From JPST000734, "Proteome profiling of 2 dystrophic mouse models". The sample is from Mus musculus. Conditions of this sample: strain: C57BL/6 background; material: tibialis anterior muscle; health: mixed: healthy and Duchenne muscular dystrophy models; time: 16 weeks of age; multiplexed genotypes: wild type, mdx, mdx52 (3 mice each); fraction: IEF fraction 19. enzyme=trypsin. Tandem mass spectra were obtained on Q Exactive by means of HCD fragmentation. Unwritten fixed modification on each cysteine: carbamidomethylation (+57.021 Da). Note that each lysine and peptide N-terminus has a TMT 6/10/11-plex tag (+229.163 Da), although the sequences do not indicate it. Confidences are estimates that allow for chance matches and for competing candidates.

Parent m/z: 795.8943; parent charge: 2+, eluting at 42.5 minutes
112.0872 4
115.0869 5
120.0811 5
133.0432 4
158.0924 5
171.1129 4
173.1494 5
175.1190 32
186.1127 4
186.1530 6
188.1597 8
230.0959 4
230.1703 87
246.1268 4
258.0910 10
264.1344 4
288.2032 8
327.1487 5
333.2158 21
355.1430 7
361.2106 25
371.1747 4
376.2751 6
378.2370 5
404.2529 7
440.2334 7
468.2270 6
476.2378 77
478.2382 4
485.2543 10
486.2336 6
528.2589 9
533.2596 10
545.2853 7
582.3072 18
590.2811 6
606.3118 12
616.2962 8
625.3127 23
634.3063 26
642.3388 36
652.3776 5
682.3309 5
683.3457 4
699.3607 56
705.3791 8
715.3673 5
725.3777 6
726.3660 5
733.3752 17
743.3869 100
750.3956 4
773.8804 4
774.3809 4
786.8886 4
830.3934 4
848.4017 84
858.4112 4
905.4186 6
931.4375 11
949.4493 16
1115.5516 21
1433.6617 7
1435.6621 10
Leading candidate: MDGTVDTPPCLR
Probability correct: 99%
Modifications: only the fixed ones
Chemical formula: C63[13C]4H112N17[15N]O22S2
Calculated monoisotopic mass: 1589.7745 Da
Backbone bonds with an ion: 10 of 11
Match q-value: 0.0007
Stretches of unproven order: P9-C10
Ion assignments:
ion	m/z
imm R-NH3	112.0872
imm C(cam)	133.0432
y1-NH3	158.0924
y1	175.1190
int(PC-CO)	230.0959
intact tag	230.1703
int(PC)	258.0910
y2	288.2032
a1	333.2158
int(PPC)	355.1430
b1	361.2106
int(PCL)	371.1747
int(PPCL)	468.2270
b2	476.2378
y4-NH3	528.2589
b3	533.2596
y4	545.2853
a4	606.3118
b4-H2O	616.2962
y5-NH3	625.3127
b4	634.3063
y5	642.3388
a5	705.3791
b5-H2O	715.3673
y6-H2O	725.3777
y6-NH3	726.3660
b5	733.3752
y6	743.3869
prec-H2O 2+	786.8886
b6-H2O	830.3934
b6	848.4017
y7	858.4112
b7-H2O	931.4375
b7	949.4493
y10	1115.5516